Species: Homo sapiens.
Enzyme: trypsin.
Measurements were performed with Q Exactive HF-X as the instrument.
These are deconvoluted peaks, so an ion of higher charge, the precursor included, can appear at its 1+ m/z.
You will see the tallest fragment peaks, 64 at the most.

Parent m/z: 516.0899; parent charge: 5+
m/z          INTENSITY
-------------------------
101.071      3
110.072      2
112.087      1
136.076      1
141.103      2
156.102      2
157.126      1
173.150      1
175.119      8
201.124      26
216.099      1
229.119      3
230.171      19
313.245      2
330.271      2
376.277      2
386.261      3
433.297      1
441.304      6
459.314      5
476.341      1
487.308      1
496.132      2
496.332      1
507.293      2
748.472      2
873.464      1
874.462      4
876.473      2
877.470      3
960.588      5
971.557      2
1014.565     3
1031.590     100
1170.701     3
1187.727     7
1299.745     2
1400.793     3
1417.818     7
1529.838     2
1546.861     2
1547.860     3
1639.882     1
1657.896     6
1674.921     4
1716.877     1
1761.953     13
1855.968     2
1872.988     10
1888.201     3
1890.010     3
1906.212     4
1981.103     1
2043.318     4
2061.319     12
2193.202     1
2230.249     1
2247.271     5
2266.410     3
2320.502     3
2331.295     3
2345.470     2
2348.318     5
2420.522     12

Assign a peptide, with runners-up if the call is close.
* DITK[TMT6plex]QSQETEARPSIMK[TMT6plex]R (prob. 99%)

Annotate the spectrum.
201.124 -> a2, 230.171 -> cleaved tag, 1761.953 -> y13, 1872.988 -> y14-NH3, 175.119 -> y1, 1417.818 -> y10, 1187.727 -> y8, 1657.896 -> y12-NH3, 2247.271 -> y15, 960.588 -> y6, 2348.318 -> y16, 1674.921 -> y12, 2331.295 -> y16-NH3, 1400.793 -> y10-NH3, 229.119 -> b2, 101.071 -> imm Q, 1170.701 -> y8-NH3, 1547.860 -> y11 isotope, 1890.010 -> y14, 1529.838 -> y11-NH3, 1546.861 -> y11, 1299.745 -> y9-NH3, 2230.249 -> y15-NH3, 112.087 -> imm R-NH3

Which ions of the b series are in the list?
b2.